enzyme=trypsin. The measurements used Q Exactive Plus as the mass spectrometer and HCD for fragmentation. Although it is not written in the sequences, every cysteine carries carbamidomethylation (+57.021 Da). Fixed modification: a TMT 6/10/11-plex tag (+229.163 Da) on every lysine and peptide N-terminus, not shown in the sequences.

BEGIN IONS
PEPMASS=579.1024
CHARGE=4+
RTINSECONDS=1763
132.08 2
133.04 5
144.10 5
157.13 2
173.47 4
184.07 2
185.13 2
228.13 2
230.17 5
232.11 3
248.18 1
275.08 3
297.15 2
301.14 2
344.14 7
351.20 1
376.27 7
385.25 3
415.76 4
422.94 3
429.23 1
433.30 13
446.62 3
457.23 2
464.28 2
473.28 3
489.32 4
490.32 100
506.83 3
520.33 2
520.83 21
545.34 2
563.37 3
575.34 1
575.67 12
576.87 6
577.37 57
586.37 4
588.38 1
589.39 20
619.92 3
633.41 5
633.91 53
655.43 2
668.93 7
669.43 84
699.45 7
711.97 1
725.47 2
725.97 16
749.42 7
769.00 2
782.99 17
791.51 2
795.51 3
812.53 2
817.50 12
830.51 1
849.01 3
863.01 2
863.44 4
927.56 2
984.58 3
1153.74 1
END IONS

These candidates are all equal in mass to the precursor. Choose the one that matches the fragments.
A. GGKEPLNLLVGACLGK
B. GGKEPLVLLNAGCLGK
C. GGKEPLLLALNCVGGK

Selected: C, GGKEPLLLALNCVGGK. Matching the b and y ions to the spectrum gives 7 for A, 7 for B and 17 for C.

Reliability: 0.99
Annotated peaks:
- 133.04: imm C(cam)
- 157.13: LA-CO internal
- 185.13: LA internal
- 228.13: LN internal
- 230.17: intact tag
- 275.08: NC internal
- 376.27: y_1
- 415.76: b_4 2+
- 433.30: y_2
- 464.28: b_5 2+
- 490.32: y_3
- 520.83: b_6 2+
- 577.37: b_7 2+
- 589.39: y_4
- 633.91: b_8 2+
- 669.43: b_9 2+
- 725.97: b_10 2+
- 749.42: y_5
- 782.99: b_11 2+
- 830.51: b_4
- 863.01: b_12 2+
- 927.56: b_5
- 1153.74: b_7